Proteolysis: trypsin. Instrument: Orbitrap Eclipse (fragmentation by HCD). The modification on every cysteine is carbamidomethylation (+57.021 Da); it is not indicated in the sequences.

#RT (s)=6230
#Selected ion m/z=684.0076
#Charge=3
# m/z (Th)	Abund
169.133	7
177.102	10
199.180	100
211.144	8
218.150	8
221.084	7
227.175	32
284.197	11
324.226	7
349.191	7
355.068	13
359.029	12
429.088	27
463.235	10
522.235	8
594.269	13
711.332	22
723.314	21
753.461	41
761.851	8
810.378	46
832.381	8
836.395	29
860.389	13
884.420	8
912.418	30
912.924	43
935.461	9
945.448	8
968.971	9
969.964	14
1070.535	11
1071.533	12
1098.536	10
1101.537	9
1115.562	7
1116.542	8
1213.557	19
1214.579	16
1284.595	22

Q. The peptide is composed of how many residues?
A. It has 18 residues.

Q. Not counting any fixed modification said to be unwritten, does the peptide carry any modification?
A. Negative.

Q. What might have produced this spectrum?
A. LLGFPTHADYVLEMNMAK (prob. 0.99)

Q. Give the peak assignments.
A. a2 = 199.180, y2 = 218.150, b2 = 227.175, b3 = 284.197, y3 = 349.191, y4 = 463.235, y5 = 594.269, y12^2+ = 711.332, y6 = 723.314, y13^2+ = 761.851, y14^2+ = 810.378, y7 = 836.395, y16^2+ = 912.418, y16^2+ isotope = 912.924, y8 = 935.461, y17^2+ = 968.971, y9 = 1098.536, b10 = 1115.562, y10 = 1213.557, y11 = 1284.595

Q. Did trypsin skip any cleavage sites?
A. Zero.

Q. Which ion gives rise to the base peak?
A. At m/z 199.180: a2, corresponding to the first 2 residues (LL), charge 1+, minus CO.